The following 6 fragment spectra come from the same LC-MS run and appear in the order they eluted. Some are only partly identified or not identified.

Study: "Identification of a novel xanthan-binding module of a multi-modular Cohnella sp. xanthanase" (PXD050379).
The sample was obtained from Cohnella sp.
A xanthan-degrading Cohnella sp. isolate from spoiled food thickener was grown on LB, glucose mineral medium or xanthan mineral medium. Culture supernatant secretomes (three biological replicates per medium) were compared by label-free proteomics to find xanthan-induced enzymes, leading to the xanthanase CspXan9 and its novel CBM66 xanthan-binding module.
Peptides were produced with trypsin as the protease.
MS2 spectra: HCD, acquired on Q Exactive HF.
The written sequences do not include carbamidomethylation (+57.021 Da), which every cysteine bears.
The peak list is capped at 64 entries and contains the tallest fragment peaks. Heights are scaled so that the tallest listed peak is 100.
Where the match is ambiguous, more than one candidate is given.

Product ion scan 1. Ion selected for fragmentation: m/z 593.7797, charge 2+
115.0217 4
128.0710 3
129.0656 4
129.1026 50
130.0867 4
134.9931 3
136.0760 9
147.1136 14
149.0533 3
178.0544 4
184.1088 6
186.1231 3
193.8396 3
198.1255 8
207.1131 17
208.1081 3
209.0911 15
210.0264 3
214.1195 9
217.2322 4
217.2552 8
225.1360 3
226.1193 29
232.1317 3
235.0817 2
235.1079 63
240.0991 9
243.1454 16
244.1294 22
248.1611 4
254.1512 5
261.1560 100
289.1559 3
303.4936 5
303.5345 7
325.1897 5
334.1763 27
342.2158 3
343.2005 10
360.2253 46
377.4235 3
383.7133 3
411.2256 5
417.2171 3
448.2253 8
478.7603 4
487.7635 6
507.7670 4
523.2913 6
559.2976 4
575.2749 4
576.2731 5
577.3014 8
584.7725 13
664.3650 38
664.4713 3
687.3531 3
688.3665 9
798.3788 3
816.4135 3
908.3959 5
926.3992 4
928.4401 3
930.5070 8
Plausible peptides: unknown

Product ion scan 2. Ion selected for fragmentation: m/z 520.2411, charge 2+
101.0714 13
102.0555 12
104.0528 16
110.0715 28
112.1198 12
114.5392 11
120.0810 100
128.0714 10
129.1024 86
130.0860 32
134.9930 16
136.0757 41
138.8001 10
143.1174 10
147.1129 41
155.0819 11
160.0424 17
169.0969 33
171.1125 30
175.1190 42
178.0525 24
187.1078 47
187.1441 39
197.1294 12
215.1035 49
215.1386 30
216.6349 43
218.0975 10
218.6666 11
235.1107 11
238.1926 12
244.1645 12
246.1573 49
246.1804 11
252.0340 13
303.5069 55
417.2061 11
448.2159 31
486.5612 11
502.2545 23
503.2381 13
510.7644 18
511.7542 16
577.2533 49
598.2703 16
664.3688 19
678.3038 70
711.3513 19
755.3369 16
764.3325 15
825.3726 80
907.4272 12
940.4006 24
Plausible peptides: {"VDFTESDAR": "99%"}
Modifications: none; Chemical formula: C43H66N12O18; Matched intensity: 38%; Cleavages seen: 7 of 8; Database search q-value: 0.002
Marked peaks: y1 at 175.12 | y2 at 246.16 | y4 at 448.22 | y5 at 577.25 | y6 at 678.30 | y7 at 825.37 | y8 at 940.40 | b2 at 215.10 | a2 at 187.11 | imm. E at 102.06 | imm. F at 120.08

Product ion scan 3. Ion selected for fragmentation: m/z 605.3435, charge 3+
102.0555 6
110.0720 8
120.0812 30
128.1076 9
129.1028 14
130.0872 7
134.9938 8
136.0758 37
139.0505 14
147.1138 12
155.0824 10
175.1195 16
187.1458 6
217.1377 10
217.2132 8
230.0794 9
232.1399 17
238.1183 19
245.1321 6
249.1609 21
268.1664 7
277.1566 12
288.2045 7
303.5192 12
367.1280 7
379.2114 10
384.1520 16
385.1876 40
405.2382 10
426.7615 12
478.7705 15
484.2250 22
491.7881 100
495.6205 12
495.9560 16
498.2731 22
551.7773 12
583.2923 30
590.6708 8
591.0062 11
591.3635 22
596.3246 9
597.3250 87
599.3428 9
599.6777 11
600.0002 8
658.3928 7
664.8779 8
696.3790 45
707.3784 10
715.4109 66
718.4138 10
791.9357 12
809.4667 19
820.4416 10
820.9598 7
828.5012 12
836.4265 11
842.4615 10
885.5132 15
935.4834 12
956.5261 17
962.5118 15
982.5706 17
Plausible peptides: unidentified

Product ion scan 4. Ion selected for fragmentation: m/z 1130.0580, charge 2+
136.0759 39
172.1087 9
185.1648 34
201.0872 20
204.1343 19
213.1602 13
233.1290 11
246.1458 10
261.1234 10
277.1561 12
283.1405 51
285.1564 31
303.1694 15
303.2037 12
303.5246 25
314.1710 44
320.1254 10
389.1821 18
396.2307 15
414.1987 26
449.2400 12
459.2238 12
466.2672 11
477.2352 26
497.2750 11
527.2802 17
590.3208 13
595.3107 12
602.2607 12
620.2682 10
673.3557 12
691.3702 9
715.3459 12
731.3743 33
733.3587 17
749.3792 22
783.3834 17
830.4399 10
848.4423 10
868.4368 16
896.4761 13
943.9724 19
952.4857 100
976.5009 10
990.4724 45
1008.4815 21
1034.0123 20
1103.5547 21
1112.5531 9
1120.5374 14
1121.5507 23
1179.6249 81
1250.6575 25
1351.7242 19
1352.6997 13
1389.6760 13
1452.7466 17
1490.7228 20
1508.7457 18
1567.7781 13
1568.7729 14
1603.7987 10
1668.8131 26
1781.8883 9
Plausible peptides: unidentified

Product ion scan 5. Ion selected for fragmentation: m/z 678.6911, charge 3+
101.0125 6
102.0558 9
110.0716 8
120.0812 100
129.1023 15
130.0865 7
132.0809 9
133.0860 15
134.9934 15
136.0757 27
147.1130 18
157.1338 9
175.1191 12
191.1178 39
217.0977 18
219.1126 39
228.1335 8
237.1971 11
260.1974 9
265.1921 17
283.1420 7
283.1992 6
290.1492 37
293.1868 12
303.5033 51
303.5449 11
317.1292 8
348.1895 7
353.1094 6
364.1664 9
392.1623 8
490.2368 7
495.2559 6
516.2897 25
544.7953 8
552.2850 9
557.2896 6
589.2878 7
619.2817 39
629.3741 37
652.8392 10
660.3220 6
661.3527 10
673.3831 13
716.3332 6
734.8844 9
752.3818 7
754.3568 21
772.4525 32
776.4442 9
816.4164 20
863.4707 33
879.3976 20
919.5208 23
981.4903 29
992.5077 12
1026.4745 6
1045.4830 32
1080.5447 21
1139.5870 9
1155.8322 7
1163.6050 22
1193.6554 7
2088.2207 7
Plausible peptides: {"AFAIYFQLVNIAEQNHR": "99%"}
Modifications: none; Chemical formula: C94H140N26O25; Matched intensity: 39%; Cleavages seen: 9 of 16; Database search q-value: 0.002
Marked peaks: y1 at 175.12 | y6 at 754.36 | y8 at 981.49 | y9 at 1080.54 | y11²⁺ at 661.35 | y12²⁺ at 734.88 | y13²⁺ at 816.42 | b2 at 219.11 | b3 at 290.15 | y11-NH3²⁺ at 652.84 | a2 at 191.12 | int(AIY) at 348.19 | int(FAIY) at 495.26 | int(IYFQ) at 552.29 | imm. E at 102.06 | imm. H at 110.07 | imm. F at 120.08 | imm. Y at 136.08

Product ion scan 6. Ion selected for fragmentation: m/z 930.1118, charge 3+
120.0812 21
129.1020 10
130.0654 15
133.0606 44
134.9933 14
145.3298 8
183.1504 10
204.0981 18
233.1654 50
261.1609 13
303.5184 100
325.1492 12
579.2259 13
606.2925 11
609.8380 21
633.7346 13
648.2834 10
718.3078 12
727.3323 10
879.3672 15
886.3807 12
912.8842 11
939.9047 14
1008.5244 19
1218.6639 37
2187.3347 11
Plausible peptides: no confident match